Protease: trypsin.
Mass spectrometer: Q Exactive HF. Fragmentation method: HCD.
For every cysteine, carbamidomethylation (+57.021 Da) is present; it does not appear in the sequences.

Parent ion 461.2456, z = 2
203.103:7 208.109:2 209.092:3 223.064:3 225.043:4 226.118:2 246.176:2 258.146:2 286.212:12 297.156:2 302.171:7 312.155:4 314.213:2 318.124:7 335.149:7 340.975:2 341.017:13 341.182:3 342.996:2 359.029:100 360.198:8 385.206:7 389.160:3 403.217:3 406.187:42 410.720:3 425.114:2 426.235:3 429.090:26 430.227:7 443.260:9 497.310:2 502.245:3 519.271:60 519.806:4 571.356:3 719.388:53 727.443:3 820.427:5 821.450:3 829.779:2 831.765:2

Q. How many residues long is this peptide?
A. Its length is 7 residues.

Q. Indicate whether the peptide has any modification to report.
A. Yep: lactylation on K3.

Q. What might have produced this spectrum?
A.
1. TTK[+72.0211]IACR: very likely

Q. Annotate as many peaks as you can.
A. 203.103 [b2] | 302.171 [int. TK[+72.0211]] | 318.124 [y2-NH3] | 335.149 [y2] | 360.198 [y5++] | 385.206 [b3-H2O] | 389.160 [y3-NH3] | 403.217 [b3] | 406.187 [y3] | 410.720 [y6++] | 502.245 [y4-NH3] | 519.271 [y4] | 719.388 [y5] | 820.427 [y6]